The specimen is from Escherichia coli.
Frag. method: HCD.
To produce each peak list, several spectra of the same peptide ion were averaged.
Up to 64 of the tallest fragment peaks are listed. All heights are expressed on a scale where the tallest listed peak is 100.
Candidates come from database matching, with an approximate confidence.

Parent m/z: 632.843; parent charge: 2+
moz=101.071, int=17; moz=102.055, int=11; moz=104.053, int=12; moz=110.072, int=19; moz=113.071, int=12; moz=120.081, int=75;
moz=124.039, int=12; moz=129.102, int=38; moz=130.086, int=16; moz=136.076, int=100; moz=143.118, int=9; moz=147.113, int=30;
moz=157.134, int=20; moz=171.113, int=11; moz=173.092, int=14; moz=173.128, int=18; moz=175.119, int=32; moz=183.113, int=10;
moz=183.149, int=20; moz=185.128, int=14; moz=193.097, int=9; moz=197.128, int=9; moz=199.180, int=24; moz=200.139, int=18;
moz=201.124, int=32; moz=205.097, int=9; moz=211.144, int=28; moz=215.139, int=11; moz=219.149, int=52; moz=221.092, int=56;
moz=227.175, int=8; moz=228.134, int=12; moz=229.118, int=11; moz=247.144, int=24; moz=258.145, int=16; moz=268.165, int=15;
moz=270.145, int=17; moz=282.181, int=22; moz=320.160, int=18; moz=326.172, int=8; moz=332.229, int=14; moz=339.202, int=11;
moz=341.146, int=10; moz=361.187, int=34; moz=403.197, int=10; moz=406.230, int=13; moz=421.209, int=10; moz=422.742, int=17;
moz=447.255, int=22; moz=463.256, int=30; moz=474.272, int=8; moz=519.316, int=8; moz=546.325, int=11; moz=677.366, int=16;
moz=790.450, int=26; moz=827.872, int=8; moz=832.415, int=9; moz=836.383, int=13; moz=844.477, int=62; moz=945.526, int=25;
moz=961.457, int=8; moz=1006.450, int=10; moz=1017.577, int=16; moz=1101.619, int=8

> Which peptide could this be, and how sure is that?
YGVTPDILTSAK [0.99]

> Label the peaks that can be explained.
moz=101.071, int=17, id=none; moz=102.055, int=11, id=none; moz=104.053, int=12, id=none; moz=110.072, int=19, id=none; moz=113.071, int=12, id=none; moz=120.081, int=75, id=none;
moz=124.039, int=12, id=none; moz=129.102, int=38, id=y1-H2O; moz=130.086, int=16, id=y1-NH3; moz=136.076, int=100, id=Imm-Y; moz=143.118, int=9, id=none; moz=147.113, int=30, id=y1;
moz=157.134, int=20, id=none; moz=171.113, int=11, id=none; moz=173.092, int=14, id=none; moz=173.128, int=18, id=none; moz=175.119, int=32, id=none; moz=183.113, int=10, id=none;
moz=183.149, int=20, id=none; moz=185.128, int=14, id=none; moz=193.097, int=9, id=a2; moz=197.128, int=9, id=none; moz=199.180, int=24, id=none; moz=200.139, int=18, id=y2-H2O;
moz=201.124, int=32, id=y2-NH3; moz=205.097, int=9, id=none; moz=211.144, int=28, id=none; moz=215.139, int=11, id=none; moz=219.149, int=52, id=none; moz=221.092, int=56, id=b2;
moz=227.175, int=8, id=none; moz=228.134, int=12, id=none; moz=229.118, int=11, id=none; moz=247.144, int=24, id=none; moz=258.145, int=16, id=internal GVT; moz=268.165, int=15, id=none;
moz=270.145, int=17, id=none; moz=282.181, int=22, id=none; moz=320.160, int=18, id=b3; moz=326.172, int=8, id=internal PDI; moz=332.229, int=14, id=none; moz=339.202, int=11, id=none;
moz=341.146, int=10, id=none; moz=361.187, int=34, id=none; moz=403.197, int=10, id=b4-H2O; moz=406.230, int=13, id=y4; moz=421.209, int=10, id=b4; moz=422.742, int=17, id=y8++;
moz=447.255, int=22, id=none; moz=463.256, int=30, id=none; moz=474.272, int=8, id=none; moz=519.316, int=8, id=y5; moz=546.325, int=11, id=none; moz=677.366, int=16, id=none;
moz=790.450, int=26, id=none; moz=827.872, int=8, id=none; moz=832.415, int=9, id=none; moz=836.383, int=13, id=none; moz=844.477, int=62, id=y8; moz=945.526, int=25, id=y9;
moz=961.457, int=8, id=none; moz=1006.450, int=10, id=none; moz=1017.577, int=16, id=none; moz=1101.619, int=8, id=y11

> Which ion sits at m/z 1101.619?
Identity of m/z 1101.619: y11 - the last 11 residues (GVTPDILTSAK), charge 1+.

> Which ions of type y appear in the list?
y1, y4, y5, y8, y9 and y11.

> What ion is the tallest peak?
The peak at m/z 136.076 is Imm-Y: the immonium ion of tyrosine.